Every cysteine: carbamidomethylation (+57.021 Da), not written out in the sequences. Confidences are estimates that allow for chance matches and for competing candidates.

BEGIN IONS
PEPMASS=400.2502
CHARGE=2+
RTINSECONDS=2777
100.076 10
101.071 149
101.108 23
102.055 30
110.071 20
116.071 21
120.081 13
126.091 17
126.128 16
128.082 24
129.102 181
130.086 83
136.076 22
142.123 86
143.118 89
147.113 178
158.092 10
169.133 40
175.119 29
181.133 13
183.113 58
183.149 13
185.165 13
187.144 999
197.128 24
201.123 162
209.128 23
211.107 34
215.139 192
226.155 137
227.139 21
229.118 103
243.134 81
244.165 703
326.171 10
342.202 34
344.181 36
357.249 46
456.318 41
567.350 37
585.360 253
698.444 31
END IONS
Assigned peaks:
- 147.113: y1+ +K
- 244.165: y2+ +P
- 357.249: y3+ +I
- 456.318: y4+ +V
- 585.360: y5+ +E
- 698.444: y6+ +L
- 215.139: b2+ +TL
- 344.181: b3+ +E
- 129.102: y1-H2O+
- 130.086: y1-NH3+
- 226.155: y2-H2O+
- 227.139: y2-NH3+
- 567.350: y5-H2O+
- 197.128: b2-H2O+
- 326.171: b3-H2O+
- 187.144: a2+
- 201.123: int(EV-CO)
- 211.107: int(EV-H2O)
- 229.118: int(EV)
- 243.134: int(LE)
- 342.202: int(LEV)
- 101.108: K immonium
- 102.055: E immonium
What it could be:
#1 TLEVIPK | confident
PTMs: none; Error: +0.9 ppm; Share of listed intensity explained: 84%; Cleavages seen: 6 of 6; Precursor neutral mass: 798.486 Da

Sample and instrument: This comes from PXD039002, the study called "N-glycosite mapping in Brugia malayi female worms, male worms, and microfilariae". Sampled organism(s): Brugia malayi. Worm lysis in SDS/DTT, FASP trypsin digestion, optional Fbs1-GYR N-glycopeptide enrichment, PNGase F deglycosylation in 18O water; nanoLC C18 (Aurora 25 cm) 180 min gradient, Q Exactive, top-10 stepped-energy HCD, technical triplicates. Sample details: material: microfilariae; time: microfilariae; treatment: PNGase F deglycosylation in 18O water; extract: total tryptic peptides (no enrichment). For digestion, trypsin was used. Acquisition details: instrument Q Exactive, fragmentation HCD.